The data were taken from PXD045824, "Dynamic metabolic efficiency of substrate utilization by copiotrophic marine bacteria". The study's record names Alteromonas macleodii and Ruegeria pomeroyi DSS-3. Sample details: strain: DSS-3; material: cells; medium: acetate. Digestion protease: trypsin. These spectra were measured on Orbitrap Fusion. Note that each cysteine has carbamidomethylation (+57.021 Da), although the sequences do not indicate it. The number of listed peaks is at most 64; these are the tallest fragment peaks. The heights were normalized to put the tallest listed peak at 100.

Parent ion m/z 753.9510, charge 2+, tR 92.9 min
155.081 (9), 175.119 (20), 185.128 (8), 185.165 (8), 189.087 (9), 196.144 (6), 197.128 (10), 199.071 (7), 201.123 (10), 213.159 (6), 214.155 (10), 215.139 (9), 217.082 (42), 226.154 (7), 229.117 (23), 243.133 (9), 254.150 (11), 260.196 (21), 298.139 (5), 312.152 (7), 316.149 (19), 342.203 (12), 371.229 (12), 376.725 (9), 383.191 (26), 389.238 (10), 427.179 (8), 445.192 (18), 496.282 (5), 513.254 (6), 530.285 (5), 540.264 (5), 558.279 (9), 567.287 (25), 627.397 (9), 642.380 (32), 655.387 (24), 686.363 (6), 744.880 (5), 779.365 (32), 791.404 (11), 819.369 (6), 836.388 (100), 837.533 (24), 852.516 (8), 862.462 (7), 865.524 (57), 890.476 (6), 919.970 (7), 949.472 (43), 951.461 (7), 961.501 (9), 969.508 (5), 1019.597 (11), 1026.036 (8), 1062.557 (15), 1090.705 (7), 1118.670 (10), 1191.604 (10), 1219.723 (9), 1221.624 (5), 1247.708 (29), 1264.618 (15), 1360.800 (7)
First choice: RAGTVGLPLPGVELK
Estimated confidence: near certain
Modified residues: none | Monoisotopic mass: 1505.8930 Da | Bonds covered: 7 of 14 | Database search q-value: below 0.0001 | Protein match: Long-chain-fatty-acid--CoA ligase, putative (SPOA0282, Q5LKU7) | Position in protein: 318-332 | Organism: Ruegeria pomeroyi | Observed mass: 1505.887 Da
Explained peaks: int PGV at 254.150 | y2 at 260.196 | int VEL at 342.203 | y3-H2O at 371.229 | b8^2+ at 376.725 | int PGVE at 383.191 | y3 at 389.238 | a7 at 627.397 | y6 at 642.380 | b7 at 655.387 | a9 at 837.533 | y8 at 852.516 | b9 at 865.524 | b11 at 1019.597 | b12 at 1118.670 | b13 at 1247.708 | b14 at 1360.800
Probable second peptide in the scan: SEVELLGPDSSFAR [z=2] - y1 at 175.119 | b2 at 217.082 | b3 at 316.149 | b4 at 445.192 | b5 at 558.279 | y5 at 567.287 | y7 at 779.365 | y8 at 836.388 | y9 at 949.472 | y10 at 1062.557 | y11 at 1191.604